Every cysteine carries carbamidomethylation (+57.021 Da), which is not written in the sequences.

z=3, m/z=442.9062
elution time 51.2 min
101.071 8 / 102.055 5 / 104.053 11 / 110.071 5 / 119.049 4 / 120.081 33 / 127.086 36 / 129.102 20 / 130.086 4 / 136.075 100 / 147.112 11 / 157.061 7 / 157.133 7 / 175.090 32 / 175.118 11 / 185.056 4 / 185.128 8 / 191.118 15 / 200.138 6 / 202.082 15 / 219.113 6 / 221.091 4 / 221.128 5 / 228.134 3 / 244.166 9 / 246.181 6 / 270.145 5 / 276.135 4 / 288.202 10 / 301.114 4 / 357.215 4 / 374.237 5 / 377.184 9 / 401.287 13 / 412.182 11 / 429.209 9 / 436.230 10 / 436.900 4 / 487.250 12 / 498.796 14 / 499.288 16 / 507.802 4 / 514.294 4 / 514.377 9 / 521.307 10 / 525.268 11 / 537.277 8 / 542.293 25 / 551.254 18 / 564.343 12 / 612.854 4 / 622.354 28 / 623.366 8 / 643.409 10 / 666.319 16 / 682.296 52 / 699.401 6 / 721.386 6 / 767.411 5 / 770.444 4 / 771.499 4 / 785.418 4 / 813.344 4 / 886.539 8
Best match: KEGNLYTFQVK
Conf.: very high
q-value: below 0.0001; Order taken from the database: K1-N4
Annotated peaks: imm(Q) (101.071) | imm(E) (102.055) | imm(F) (120.081) | y1-H2O (129.102) | y1-NH3 (130.086) | imm(Y) (136.075) | y1 (147.112) | y2 (246.181) | internal EGN (301.114) | y3-NH3 (357.215) | y3 (374.237) | b4-NH3 (412.182) | b4 (429.209) | precursor-H2O+++ (436.900) | a5 (514.294) | y4 (521.307) | b5-NH3 (525.268) | b5 (542.293) | y5 (622.354) | y6-H2O (767.411) | y6 (785.418)

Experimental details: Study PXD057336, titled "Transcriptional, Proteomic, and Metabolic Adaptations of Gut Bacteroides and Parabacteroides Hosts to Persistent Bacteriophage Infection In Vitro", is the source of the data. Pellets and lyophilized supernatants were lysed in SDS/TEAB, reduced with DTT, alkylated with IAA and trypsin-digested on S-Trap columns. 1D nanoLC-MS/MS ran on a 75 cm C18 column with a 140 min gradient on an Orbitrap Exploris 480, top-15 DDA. Digestion: trypsin. The peptide ions were fragmented by HCD; the mass spectrometer was Orbitrap Exploris 480.